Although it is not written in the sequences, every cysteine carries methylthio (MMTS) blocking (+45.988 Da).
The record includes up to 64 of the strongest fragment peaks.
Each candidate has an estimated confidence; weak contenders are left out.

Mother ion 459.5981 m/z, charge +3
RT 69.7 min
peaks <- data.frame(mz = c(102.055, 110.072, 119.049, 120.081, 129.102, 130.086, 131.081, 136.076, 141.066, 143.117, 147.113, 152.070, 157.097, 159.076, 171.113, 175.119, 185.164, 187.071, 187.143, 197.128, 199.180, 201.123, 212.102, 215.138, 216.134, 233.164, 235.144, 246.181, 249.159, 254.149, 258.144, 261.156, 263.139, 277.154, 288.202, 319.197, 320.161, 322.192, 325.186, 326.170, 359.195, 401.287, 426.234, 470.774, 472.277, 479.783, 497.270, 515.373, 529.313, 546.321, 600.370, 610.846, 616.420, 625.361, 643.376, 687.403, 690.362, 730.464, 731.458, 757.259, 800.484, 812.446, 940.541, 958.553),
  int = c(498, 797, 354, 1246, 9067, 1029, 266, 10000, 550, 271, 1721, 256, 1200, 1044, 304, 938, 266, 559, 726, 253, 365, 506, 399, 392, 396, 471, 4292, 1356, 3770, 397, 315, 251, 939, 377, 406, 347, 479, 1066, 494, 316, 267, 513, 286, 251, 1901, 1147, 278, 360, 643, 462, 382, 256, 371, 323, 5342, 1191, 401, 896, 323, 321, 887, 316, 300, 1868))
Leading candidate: GVYVGTLSKPEVK (almost certain)
Theoretical neutral mass: 1375.7711 Da | Mass error: +1.0 ppm | Intensity explained: 65% | Cleavages seen: 9 of 12 | Taxon: Saccharomyces cerevisiae | Order not shown by the fragments: G1-V2, G5-T6, P10-E11
Peaks accounted for:
- y1, 147.11
- y2, 246.18
- y4, 472.28
- y5, 600.37
- y6, 687.40
- y7, 800.48
- y9, 958.55
- y9(2+), 479.78
- y10(2+), 529.31
- y11(2+), 610.85
- b2, 157.10
- b3, 320.16
- y1-NH3, 130.09
- y9-H2O, 940.54
- y9-H2O(2+), 470.77
- a2, 129.10
- internal GT-CO, 131.08
- internal GT-H2O, 141.07
- internal GT, 159.08
- internal TL-CO, 187.14
- internal TL-H2O, 197.13
- internal LS, 201.12
- internal TL, 215.14
- internal SK, 216.13
- internal VY-CO, 235.14
- internal VGT, 258.14
- internal VY, 263.14
- internal PEV, 326.17
- internal GTLS, 359.20
- E immonium, 102.06
- Y immonium, 136.08

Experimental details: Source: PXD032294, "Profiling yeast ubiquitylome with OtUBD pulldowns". The material is from Saccharomyces cerevisiae. The sample: material: whole cell lysate, affinity pulldown eluate; medium: YPD; time: mid-exponential phase. Digest: trypsin. Mass spectrometer: Q Exactive.